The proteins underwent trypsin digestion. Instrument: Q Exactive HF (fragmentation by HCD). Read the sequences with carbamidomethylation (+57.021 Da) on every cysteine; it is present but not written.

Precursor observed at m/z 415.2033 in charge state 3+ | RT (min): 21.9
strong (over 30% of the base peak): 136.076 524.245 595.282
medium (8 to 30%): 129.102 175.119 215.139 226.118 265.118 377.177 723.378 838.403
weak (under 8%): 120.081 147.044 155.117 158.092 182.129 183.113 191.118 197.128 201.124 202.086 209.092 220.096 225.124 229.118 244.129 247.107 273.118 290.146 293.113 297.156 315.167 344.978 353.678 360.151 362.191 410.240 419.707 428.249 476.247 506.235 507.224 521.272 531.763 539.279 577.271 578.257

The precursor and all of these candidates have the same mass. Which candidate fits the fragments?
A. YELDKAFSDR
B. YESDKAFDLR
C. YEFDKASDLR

Best fit: A

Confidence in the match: confident, 99%
Annotation: immonium F = 120.081, immonium Y = 136.076, y1-NH3 = 158.092, y1 = 175.119, internal-LD-CO = 201.124, internal-LD = 229.118, internal-DK = 244.129, a2 = 265.118, y2-NH3 = 273.118, y2 = 290.146, b2 = 293.113, internal-DKA = 315.167, y6-NH3^2 = 353.678, y3-NH3 = 360.151, y6^2 = 362.191, y3 = 377.177, y7^2 = 419.707, internal-LDKA = 428.249, y8^2 = 476.247, y4-H2O = 506.235, y4-NH3 = 507.224, y4 = 524.245, y9-H2O^2 = 531.763, y5-H2O = 577.271, y5-NH3 = 578.257, y5 = 595.282, y6 = 723.378, y7 = 838.403